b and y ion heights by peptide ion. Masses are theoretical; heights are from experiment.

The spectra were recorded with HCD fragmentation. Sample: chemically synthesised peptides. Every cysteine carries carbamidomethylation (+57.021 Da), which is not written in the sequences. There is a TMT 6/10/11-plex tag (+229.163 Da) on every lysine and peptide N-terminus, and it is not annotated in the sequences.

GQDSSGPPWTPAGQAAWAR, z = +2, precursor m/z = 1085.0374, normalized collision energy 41
mz:175.119 ab:32 "y1"
mz:246.156 ab:8 "y2"
mz:287.192 ab:27 "b1"
mz:415.250 ab:18 "b2"
mz:503.272 ab:11 "y4"
mz:530.277 ab:100 "b3"
mz:574.310 ab:10 "y5"
mz:617.309 ab:26 "b4"
mz:704.341 ab:30 "b5"
mz:733.370 ab:14 "y14^2"
mz:759.390 ab:12 "y7"
mz:761.363 ab:54 "b6"
mz:830.427 ab:11 "y8"
mz:858.415 ab:17 "b7"
mz:927.480 ab:50 "y9"
mz:1028.527 ab:7 "y10"
mz:1141.548 ab:9 "b9"
mz:1214.607 ab:7 "y11"
mz:1242.595 ab:9 "b10"
mz:1311.659 ab:8 "y12"
mz:1408.712 ab:10 "y13"
mz:1465.734 ab:5 "y14"

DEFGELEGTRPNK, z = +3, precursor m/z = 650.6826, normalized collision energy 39
mz:294.189 ab:20 "y3^2"
mz:345.197 ab:46 "b1"
mz:372.240 ab:4 "y4^2"
mz:376.276 ab:33 "y1"
mz:422.764 ab:2 "y5^2"
mz:451.274 ab:67 "y6^2"
mz:474.240 ab:41 "b2"
mz:490.319 ab:18 "y2"
mz:515.796 ab:3 "y7^2"
mz:572.338 ab:23 "y8^2"
mz:587.371 ab:100 "y3"
mz:621.308 ab:19 "b3"
mz:636.859 ab:2 "y9^2"
mz:665.370 ab:8 "y10^2"
mz:678.330 ab:22 "b4"
mz:682.338 ab:11 "b10^2"
mz:738.904 ab:10 "y11^2"
mz:787.886 ab:4 "b12^2"
mz:803.425 ab:13 "y12^2"
mz:807.372 ab:54 "b5"
mz:901.542 ab:5 "y6"
mz:920.456 ab:16 "b6"
mz:1030.584 ab:2 "y7"
mz:1049.499 ab:13 "b7"
mz:1106.520 ab:2 "b8"
mz:1207.568 ab:4 "b9"
mz:1329.732 ab:2 "y10"

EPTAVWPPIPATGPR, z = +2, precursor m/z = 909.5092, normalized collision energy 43
mz:175.119 ab:9 "y1"
mz:272.172 ab:9 "y2"
mz:329.193 ab:12 "y3"
mz:359.213 ab:100 "b1"
mz:430.241 ab:7 "y4"
mz:453.264 ab:1 "y9^2"
mz:456.266 ab:8 "b2"
mz:501.278 ab:2 "y5"
mz:557.313 ab:23 "b3"
mz:598.331 ab:21 "y6"
mz:628.350 ab:49 "b4"
mz:711.415 ab:2 "y7"
mz:727.419 ab:31 "b5"
mz:808.468 ab:11 "y8"
mz:905.520 ab:39 "y9"
mz:913.498 ab:6 "b6"
mz:1091.600 ab:10 "y10"
mz:1190.668 ab:3 "y11"
mz:1261.705 ab:3 "y12"
mz:1459.806 ab:7 "y14"